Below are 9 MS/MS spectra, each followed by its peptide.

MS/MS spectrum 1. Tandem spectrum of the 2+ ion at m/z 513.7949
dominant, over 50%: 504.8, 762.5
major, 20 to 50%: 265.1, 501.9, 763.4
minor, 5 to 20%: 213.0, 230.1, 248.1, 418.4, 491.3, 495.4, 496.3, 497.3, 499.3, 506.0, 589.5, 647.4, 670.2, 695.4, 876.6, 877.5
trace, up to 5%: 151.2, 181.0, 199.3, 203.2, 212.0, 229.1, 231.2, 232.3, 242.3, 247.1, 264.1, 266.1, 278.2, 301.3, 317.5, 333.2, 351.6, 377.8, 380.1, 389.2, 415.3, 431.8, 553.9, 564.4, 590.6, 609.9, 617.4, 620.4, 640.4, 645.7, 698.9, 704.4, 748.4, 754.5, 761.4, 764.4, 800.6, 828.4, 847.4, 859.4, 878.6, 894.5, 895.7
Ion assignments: y1 151.2, y2 265.1, y3 380.1, b3 389.2, y4-H2O 491.3, prec-H2O++ 504.8, y5-H2O 620.4, b5 647.4, b6 762.5, b6 isotope 763.4, y6 800.6, b7 876.6
Proposed peptide: LLR(+6)EEDNK(+4)
Certainty: high
Monoisotopic mass: 1025.5751 Da

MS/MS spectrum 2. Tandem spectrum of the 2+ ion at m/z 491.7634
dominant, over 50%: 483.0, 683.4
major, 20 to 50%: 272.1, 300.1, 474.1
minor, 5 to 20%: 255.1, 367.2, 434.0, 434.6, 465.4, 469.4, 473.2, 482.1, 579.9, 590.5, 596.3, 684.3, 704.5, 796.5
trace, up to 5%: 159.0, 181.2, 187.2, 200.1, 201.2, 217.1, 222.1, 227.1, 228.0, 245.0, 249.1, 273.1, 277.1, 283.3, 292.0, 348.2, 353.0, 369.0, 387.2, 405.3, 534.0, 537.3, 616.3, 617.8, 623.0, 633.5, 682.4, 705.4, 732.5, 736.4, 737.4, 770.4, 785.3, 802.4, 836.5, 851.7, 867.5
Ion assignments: y1 181.2, a2 272.1, b2 300.1, y2 367.2, b3 387.2, prec-H2O++ 483.0, y4 596.3, b5 616.3, y5 683.4, y5 isotope 684.3, y6 796.5, b6 802.4
Proposed peptide: WLSTQWR(+6)
Certainty: high
Monoisotopic mass: 981.5128 Da

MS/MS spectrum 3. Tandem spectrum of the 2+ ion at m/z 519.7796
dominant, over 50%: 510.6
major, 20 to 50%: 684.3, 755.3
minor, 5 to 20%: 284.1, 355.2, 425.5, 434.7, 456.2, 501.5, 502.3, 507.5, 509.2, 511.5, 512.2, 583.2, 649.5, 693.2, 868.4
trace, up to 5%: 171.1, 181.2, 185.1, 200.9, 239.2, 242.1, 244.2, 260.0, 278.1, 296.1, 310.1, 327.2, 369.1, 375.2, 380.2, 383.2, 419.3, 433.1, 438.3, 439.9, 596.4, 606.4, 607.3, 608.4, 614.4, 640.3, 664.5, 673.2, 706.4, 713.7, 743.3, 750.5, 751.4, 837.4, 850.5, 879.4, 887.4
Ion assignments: b2 171.1, b3 284.1, y2 296.1, a4 327.2, b4 355.2, y8++ 434.7, b5-H2O 438.3, b5 456.2, b6-H2O 509.2, prec-H2O++ 510.6, y4 512.2, y5 583.2, b7-H2O 596.4, b7 614.4, y6 684.3, b8 743.3, y7 755.3, y8 868.4
Proposed peptide: GLLATASEDR(+6)
Certainty: high
Monoisotopic mass: 1037.5449 Da

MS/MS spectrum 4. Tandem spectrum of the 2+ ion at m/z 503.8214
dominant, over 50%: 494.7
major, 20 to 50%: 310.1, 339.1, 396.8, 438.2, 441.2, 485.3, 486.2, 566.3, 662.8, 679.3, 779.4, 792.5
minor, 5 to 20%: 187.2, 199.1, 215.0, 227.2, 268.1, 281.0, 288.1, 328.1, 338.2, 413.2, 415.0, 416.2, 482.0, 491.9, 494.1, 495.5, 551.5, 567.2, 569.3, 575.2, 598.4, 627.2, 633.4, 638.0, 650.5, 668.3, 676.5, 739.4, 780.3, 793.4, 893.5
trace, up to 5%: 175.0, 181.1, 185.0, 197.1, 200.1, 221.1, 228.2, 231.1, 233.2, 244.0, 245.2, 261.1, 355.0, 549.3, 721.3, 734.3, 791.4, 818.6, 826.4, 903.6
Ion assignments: y1 181.1, a2 187.2, b2-H2O 197.1, b2 215.0, y2 268.1, b3-H2O 310.1, b3 328.1, y3 339.1, y7++ 396.8, a4 413.2, y4 438.2, b4 441.2, prec-H2O++ 494.7, y5-NH3 549.3, y5 566.3, y5 isotope 567.2, b5 569.3, b6 668.3, y6 679.3, b7-H2O 721.3, b7 739.4, y7 792.5, y7 isotope 793.4, b8 826.4, y8 893.5
Proposed peptide: LTLLQVASR(+6)
Certainty: high
Monoisotopic mass: 1005.6278 Da

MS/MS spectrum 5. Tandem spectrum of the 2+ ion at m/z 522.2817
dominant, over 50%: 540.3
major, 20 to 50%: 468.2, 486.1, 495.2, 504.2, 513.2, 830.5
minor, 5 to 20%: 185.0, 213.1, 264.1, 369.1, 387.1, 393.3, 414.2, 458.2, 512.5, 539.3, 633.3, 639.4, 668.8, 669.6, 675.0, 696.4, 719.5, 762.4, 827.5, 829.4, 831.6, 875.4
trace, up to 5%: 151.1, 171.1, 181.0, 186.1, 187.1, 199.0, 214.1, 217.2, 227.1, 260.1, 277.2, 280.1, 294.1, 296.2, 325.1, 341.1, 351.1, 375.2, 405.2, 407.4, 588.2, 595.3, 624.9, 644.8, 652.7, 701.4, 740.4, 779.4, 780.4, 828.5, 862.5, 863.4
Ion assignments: y1 151.1, b2-H2O 199.0, y2 264.1, y3-H2O 375.2, b4-H2O 387.1, y3 393.3, y7++ 414.2, b5-H2O 486.1, b5 504.2, prec-H2O++ 513.2, y4 540.3, b6-H2O 633.3, y5 639.4, y6 740.4, b7-H2O 762.4, y7 827.5, y7 isotope 828.5, b8-H2O 875.4
Proposed peptide: ESSTVFELK(+4)
Certainty: high
Monoisotopic mass: 1042.5484 Da

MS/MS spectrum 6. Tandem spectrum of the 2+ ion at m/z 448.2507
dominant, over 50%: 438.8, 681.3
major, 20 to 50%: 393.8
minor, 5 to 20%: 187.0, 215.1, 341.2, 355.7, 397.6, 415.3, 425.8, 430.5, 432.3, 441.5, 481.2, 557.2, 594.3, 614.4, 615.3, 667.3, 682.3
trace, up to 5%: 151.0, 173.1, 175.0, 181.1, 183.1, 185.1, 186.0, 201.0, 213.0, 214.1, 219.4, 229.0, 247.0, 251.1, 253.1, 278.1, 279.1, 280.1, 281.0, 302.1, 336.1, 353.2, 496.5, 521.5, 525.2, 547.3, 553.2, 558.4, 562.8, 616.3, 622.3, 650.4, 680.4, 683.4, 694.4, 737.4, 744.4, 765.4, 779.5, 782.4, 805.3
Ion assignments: y1 181.1, a2 187.0, b2 215.1, y2-NH3 279.1, b3 302.1, y3-NH3 336.1, y7++ 341.2, y3 353.2, b4 415.3, prec-H2O++ 438.8, y5 481.2, b6-H2O 525.2, y6 594.3, y7 681.3, y7 isotope 682.3
Proposed peptide: TISLGAGDR(+6)
Certainty: high
Monoisotopic mass: 894.4866 Da

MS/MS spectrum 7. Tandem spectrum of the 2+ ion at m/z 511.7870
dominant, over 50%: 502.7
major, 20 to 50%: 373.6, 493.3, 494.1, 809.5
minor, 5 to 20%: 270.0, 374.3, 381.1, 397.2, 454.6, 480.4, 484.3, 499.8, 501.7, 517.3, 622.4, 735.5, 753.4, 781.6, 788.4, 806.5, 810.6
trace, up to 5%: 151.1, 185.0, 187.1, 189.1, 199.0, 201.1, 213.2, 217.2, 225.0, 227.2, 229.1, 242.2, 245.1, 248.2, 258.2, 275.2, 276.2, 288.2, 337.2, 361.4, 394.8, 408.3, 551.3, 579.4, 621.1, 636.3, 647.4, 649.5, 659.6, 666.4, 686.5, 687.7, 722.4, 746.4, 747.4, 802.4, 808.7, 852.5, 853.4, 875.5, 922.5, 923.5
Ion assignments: y1 151.1, a2 189.1, b2-H2O 199.0, b2 217.2, b3 288.2, y3 337.2, y4 408.3, y9++ 454.6, b5-H2O 484.3, prec-H2O++ 502.7, y6 622.4, b7 686.5, y7 735.5, y8 806.5
Proposed peptide: DTALTIAADK(+4)
Certainty: high
Monoisotopic mass: 1021.5593 Da

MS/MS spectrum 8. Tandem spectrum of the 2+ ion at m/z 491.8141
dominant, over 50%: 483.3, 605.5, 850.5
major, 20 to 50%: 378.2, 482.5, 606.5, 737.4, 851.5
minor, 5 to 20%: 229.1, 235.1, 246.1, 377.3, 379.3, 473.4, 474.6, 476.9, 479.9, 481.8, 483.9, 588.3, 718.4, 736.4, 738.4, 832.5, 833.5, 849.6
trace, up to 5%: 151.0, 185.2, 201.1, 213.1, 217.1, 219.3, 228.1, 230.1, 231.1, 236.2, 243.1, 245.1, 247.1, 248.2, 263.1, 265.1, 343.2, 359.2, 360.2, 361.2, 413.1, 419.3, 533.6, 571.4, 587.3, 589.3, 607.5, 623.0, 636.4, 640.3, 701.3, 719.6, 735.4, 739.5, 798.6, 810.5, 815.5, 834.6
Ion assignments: b2-NH3 229.1, b3-H2O 359.2, b3 377.3, y3 378.2, y3 isotope 379.3, b4-NH3 473.4, prec-H2O++ 483.3, b5-H2O 587.3, b5 605.5, b6 718.4, b6 isotope 719.6, y6 737.4, y6 isotope 738.4, b7-NH3 815.5, y7-NH3 833.5, y7-NH3 isotope 834.6, y7 850.5, y7 isotope 851.5
Proposed peptide: K(+4)LMLDLNK(+4)
Certainty: high
Monoisotopic mass: 981.6133 Da

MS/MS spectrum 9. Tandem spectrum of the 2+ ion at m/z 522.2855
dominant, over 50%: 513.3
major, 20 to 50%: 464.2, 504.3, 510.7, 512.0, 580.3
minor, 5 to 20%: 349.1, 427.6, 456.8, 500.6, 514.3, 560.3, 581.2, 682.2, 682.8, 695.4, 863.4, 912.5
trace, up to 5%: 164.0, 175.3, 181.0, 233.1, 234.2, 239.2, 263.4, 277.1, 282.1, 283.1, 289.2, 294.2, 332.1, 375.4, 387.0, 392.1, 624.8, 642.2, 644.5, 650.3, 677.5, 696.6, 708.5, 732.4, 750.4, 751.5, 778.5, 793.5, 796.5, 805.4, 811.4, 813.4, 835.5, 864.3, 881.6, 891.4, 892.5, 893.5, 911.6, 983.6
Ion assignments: y1 181.0, y2-NH3 277.1, y2 294.2, b3-NH3 332.1, b3 349.1, b4 464.2, prec-H2O++ 513.3, b5-H2O 560.3, y5 580.3, y5 isotope 581.2, y6 695.4, b7-H2O 732.4, b7 750.4
Proposed peptide: R(+6)ADDNATIR(+6)
Certainty: high
Monoisotopic mass: 1042.5558 Da

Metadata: Biological source: Homo sapiens. The sample: strain: Flp-In T-REx 293; material: cells; time: 3 h induction. The digest was prepared with trypsin. Measurements were performed with LTQ Orbitrap Elite as the instrument. Fragment masses are of low resolution, good to about 0.5 m/z.